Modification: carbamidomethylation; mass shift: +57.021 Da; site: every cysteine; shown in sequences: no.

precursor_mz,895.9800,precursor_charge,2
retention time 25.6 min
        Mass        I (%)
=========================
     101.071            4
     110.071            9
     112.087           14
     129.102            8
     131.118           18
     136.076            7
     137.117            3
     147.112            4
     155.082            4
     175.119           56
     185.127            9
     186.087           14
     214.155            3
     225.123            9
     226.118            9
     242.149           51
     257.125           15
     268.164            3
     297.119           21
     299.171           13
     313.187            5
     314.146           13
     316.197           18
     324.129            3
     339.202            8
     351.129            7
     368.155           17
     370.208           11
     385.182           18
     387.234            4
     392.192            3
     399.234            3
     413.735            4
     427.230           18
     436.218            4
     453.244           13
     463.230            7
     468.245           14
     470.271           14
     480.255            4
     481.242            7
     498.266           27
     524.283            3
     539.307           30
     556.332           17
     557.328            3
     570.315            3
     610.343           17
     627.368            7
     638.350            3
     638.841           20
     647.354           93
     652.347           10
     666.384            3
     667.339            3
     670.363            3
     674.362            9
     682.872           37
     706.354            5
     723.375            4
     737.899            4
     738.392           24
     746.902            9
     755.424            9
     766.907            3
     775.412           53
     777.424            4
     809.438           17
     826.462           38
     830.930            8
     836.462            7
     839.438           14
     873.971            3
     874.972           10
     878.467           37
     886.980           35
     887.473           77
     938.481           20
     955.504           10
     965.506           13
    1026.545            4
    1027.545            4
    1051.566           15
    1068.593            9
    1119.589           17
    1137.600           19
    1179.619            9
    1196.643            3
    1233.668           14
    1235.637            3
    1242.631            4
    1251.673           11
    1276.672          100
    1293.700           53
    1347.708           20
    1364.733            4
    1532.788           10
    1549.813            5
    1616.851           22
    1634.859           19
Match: LQGQAPGALEAGAAPAGRR [0.99]
Theoretical neutral mass: 1789.9547 Da
Error: -5.2 ppm
Share of listed intensity explained: 77%
Observed mass: 1789.945 Da
Order not fixed by the main ion series: G12-A13, P15-R18
Assignments: immonium Q 101.071, immonium R-NH3 112.087, internal-PG 155.082, y(1) 175.119, internal-AL 185.127, internal-QG 186.087, a(2) 214.155, b(2)-NH3 225.123, internal-APG 226.118, b(2) 242.149, internal-GQA 257.125, b(3) 299.171, internal-QGQ 314.146, internal-PGAL 339.202, internal-QGQA 385.182, a(4) 399.234, y(9)++ 413.735, b(4) 427.230, internal-PGALE 468.245, a(5) 470.271, b(5)-H2O 480.255, b(5)-NH3 481.242, b(5) 498.266, y(5)-NH3 539.307, y(5) 556.332, y(12)++ 570.315, y(6)-NH3 610.343, y(6) 627.368, y(14)-H2O++ 638.350, y(14)-NH3++ 638.841, y(14)++ 647.354, y(15)-NH3++ 674.362, y(15)++ 682.872, b(8)-NH3 706.354, b(8) 723.375, y(16)-H2O++ 737.899, y(8)-NH3 738.392, y(16)++ 746.902, y(8) 755.424, y(17)++ 775.412, y(9)-NH3 809.438, y(9) 826.462, y(18)-NH3++ 830.930, b(9) 836.462, y(18)++ 839.438, prec-H2O++ 886.980, prec-NH3++ 887.473, y(10)-NH3 938.481, y(10) 955.504, b(10) 965.506, y(11)-NH3 1051.566, y(11) 1068.593, y(13)-NH3 1179.619, y(13) 1196.643, b(14) 1235.637, y(14)-NH3 1276.672, y(14) 1293.700, y(15)-NH3 1347.708, y(15) 1364.733, y(17)-NH3 1532.788, y(17) 1549.813, b(18) 1616.851

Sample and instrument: Sample: Homo sapiens. Sample details: strain: HEK293; material: cells; extract: total proteome; method: SILAC labelling; fraction: 07. Digested with trypsin. Precursors were fragmented using HCD.